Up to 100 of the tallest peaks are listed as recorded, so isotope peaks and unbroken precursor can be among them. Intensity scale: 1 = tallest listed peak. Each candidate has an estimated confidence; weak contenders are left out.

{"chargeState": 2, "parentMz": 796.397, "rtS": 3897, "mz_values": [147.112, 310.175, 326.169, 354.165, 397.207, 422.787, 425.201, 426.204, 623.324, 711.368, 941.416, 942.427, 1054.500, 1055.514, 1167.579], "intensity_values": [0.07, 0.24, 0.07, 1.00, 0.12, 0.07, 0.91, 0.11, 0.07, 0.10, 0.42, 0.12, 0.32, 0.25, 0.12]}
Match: (-17.03)-QELALLDDSNTVYK (high, 99%)
Chemical formula: C70H110N16O26
Monoisotopic mass: 1590.7777 Da
Matched intensity: 90%
Bonds covered: 7 of 13
Species: Xenopus laevis
Measured neutral mass: 1590.779 Da
Residues whose order the peaks leave open: Q1-L3, S9-V12
Peak assignments: 147.11 is y(1) | 310.18 is y(2) | 326.17 is a(3) | 354.17 is b(3) | 397.21 is a(4) | 425.20 is b(4) | 426.20 is b(4) M+1 | 711.37 is y(6) | 941.42 is y(8) | 942.43 is y(8) M+1 | 1054.50 is y(9) | 1167.58 is y(10)

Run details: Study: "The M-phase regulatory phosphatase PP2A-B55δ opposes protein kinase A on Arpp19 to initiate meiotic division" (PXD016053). Origin (species): Xenopus laevis. Proteolytic enzyme: trypsin. Acquisition instrument: Q Exactive Plus.